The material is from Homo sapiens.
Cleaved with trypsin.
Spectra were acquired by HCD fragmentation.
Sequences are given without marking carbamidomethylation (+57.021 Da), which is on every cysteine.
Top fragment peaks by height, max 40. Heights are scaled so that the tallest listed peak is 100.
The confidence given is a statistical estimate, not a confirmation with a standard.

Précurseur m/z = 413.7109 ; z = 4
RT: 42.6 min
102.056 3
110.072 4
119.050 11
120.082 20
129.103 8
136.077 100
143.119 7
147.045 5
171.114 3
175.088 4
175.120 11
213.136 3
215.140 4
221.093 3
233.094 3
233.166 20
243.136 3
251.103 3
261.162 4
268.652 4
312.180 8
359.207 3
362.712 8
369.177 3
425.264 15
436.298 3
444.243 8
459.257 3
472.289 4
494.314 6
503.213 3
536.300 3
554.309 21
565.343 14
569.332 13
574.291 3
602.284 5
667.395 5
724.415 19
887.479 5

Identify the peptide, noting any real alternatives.
YDGKDSVYGLELHR
Confidence: firm
Also possible: nothing close

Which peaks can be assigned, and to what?
102.06 -> imm E | 110.07 -> imm H | 136.08 -> imm Y | 143.12 -> int. GL-28 | 171.11 -> int. GL | 175.12 -> y1 | 213.14 -> y3^2 | 215.14 -> int. LE-28 | 221.09 -> int. YG | 243.14 -> int. LE | 251.10 -> a2 | 268.65 -> y4-18^2 | 312.18 -> y2 | 362.71 -> y6^2 | 425.26 -> y3 | 444.24 -> y7^2 | 536.30 -> y4-18 | 554.31 -> y4 | 667.40 -> y5 | 724.42 -> y6 | 887.48 -> y7

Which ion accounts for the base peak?
Identity of m/z 136.077: imm Y - the immonium ion of tyrosine.

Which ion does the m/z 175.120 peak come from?
The annotation at m/z 175.120 is y1, which stands for the last residue (R), charge 1+.

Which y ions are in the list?
y1, y2, y3, y4, y5, y6 and y7.